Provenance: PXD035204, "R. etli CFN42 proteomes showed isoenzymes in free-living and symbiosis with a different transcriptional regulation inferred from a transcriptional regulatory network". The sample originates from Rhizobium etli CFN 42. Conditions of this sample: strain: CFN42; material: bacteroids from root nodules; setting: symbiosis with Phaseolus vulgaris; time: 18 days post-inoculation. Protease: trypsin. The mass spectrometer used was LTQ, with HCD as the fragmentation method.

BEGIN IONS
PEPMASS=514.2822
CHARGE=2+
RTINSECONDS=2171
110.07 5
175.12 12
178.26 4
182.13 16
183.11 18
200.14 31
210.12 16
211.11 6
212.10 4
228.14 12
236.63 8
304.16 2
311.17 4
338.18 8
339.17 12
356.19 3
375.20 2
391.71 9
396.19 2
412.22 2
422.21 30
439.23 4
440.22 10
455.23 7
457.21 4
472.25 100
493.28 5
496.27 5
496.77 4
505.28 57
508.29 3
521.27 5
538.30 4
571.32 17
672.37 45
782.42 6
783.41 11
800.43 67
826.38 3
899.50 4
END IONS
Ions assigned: y1 175.12 | a2 200.14 | b2-H2O 210.12 | b2-NH3 211.11 | b2 228.14 | y4++ 236.63 | y2 304.16 | b3-H2O 338.18 | b3-NH3 339.17 | b3 356.19 | y3 375.20 | y7-H2O++ 391.71 | b4-H2O 439.23 | b4-NH3 440.22 | y4-NH3 455.23 | y4 472.25 | prec-H2O++ 505.28 | b5-H2O 538.30 | y5 571.32 | y6 672.37 | y7-H2O 782.42 | y7-NH3 783.41 | y7 800.43 | y8 899.50
Assignment: QVQTVPAER (confidence 0.99)
Mods: none
Molecular formula: C43H74N14O15
Calculated mass: 1026.5458 Da
Precursor mass error: +3.9 ppm
Intensity explained: 80%
Source protein: Hypothetical conserved protein (RHE_CH02271, Q2K7Y5)
Location: 188-196
Protein's organism: Rhizobium etli
Order not fixed by the main ion series: none